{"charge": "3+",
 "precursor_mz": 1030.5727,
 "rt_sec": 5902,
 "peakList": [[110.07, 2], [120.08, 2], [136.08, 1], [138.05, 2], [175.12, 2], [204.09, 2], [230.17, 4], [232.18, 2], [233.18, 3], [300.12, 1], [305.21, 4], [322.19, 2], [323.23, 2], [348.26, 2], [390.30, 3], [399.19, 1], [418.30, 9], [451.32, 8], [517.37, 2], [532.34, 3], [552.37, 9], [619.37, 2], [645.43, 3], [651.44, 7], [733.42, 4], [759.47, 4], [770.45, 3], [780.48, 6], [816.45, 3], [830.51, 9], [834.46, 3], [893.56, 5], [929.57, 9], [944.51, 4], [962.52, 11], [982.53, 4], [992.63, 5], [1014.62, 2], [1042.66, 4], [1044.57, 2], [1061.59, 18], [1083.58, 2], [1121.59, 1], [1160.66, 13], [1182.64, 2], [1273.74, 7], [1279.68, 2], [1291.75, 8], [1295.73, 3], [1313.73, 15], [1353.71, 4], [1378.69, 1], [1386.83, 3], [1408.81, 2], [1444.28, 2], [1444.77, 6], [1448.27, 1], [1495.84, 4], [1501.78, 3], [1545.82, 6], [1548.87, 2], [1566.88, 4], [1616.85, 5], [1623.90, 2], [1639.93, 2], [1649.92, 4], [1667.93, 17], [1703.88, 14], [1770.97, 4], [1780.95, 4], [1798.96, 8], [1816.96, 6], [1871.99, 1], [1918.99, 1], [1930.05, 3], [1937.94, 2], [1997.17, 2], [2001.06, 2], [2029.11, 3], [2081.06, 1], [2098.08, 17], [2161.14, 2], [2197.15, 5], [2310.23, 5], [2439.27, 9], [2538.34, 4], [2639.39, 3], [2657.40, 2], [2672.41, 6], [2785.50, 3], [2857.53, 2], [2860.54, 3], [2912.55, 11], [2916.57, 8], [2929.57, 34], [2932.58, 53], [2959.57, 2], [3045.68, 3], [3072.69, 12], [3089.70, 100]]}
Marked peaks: 451.32 y1, 552.37 y2, 651.44 y3, 780.48 y4, 893.56 y5, 992.63 y6, 1313.73 y9, 1444.77 y10, 1545.82 y11, 1616.85 y12, 1703.88 y13, 1816.96 y14, 1930.05 y15, 2029.11 y16, 1279.68 y21(2+), 2672.41 y22, 418.30 b1, 532.34 b2, 619.37 b3, 733.42 b4, 834.46 b5, 962.52 b6, 1061.59 b7, 1160.66 b8, 1273.74 b9, 1386.83 b10, 2098.08 b17, 2197.15 b18, 2310.23 b19, 2439.27 b20, 2538.34 b21, 2639.39 b22, 1798.96 y14-H2O, 816.45 b5-H2O, 944.51 b6-H2O, 1044.57 b7-NH3, 2081.06 b17-NH3, 390.30 a1, 3089.70 precursor, 305.21 intact tag
Likeliest peptide: [+304.2071]-LNSNTQVVLLSATMPSDVLEVTK[+304.2071], carrying a sodium ion in place of a proton (+21.982 Da) at an undetermined site [0.90]
Measured neutral mass: 3088.696 Da

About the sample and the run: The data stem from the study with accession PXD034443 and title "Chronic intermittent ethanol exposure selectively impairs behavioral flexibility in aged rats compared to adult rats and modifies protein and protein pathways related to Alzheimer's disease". The analysed material came from Rattus norvegicus. Recorded for this sample: material: hippocampus; time: aged (70 weeks old at start); tmt mix: ethanol gavage and water gavage rats; fraction: 10. Protease: trypsin. The instrument used was Q Exactive HF.